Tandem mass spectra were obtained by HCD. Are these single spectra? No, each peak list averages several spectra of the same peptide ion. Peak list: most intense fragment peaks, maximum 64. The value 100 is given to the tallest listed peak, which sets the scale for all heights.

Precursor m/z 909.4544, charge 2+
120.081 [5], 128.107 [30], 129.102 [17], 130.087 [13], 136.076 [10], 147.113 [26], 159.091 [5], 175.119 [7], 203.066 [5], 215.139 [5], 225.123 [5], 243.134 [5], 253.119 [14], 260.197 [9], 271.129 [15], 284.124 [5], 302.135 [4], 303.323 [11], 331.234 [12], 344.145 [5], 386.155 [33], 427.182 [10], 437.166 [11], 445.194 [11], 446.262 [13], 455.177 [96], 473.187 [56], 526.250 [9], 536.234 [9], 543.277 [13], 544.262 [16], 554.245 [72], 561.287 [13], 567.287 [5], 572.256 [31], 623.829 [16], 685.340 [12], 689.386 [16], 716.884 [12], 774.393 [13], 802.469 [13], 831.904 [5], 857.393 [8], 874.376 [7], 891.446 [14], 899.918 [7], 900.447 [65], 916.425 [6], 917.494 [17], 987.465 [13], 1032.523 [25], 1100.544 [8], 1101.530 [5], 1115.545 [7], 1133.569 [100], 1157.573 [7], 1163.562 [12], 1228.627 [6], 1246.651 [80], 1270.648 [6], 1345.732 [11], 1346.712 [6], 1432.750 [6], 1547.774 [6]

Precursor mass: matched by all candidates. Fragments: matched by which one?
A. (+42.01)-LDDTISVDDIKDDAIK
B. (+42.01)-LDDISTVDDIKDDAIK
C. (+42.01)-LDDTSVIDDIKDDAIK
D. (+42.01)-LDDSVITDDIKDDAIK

Choice D, (+42.01)-LDDSVITDDIKDDAIK. A count of matched b and y ions gives 16 for A, 16 for B, 16 for C and 24 for D.

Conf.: near certain, 99%
Annotation:
128.107: a(1)
129.102: y(1)-H2O
130.087: y(1)-NH3
147.113: y(1)
203.066: DS internal
215.139: IT internal
243.134: a(2)
253.119: b(2)-H2O
260.197: y(2)
271.129: b(2)
284.124: DSV-H2O internal
302.135: DSV internal
331.234: y(3)
344.145: DDI internal
386.155: b(3)
445.194: a(4)
446.262: y(4)
455.177: b(4)-H2O
473.187: b(4)
543.277: y(5)-H2O
544.262: y(5)-NH3
554.245: b(5)-H2O
561.287: y(5)
567.287: y(10) 2+
572.256: b(5)
623.829: y(11) 2+
685.340: b(6)
689.386: y(6)
716.884: y(13) 2+
774.393: y(14) 2+
802.469: y(7)
831.904: y(15) 2+
900.447: parent-H2O 2+
917.494: y(8)
1032.523: y(9)
1133.569: y(10)
1246.651: y(11)
1345.732: y(12)
1432.750: y(13)
1547.774: y(14)